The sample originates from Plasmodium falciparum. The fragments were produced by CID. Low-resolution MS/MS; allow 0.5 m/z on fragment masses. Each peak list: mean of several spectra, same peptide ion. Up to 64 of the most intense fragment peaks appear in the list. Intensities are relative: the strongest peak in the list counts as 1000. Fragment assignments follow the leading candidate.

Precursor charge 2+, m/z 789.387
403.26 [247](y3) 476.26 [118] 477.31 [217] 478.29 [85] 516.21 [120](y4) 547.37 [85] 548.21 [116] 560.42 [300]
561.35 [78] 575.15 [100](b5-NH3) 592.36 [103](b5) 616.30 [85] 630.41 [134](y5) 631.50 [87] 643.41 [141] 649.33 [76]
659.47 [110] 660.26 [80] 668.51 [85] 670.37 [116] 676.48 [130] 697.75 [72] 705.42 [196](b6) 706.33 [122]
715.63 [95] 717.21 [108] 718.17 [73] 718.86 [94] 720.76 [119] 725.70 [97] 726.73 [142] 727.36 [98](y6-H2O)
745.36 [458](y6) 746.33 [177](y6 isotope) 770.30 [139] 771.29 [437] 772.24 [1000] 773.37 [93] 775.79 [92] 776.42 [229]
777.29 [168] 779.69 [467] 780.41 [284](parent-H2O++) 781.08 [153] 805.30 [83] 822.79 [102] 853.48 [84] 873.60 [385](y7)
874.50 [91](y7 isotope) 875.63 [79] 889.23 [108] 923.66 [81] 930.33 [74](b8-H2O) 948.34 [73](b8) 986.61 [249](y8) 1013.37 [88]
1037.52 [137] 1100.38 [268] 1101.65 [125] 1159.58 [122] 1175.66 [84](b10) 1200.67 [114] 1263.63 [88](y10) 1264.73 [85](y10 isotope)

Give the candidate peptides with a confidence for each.
SNIYNIQDNINNR
How sure: 99%

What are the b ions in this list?
b5, b6, b8 and b10.

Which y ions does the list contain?
y3, y4, y5, y6, y7, y8 and y10.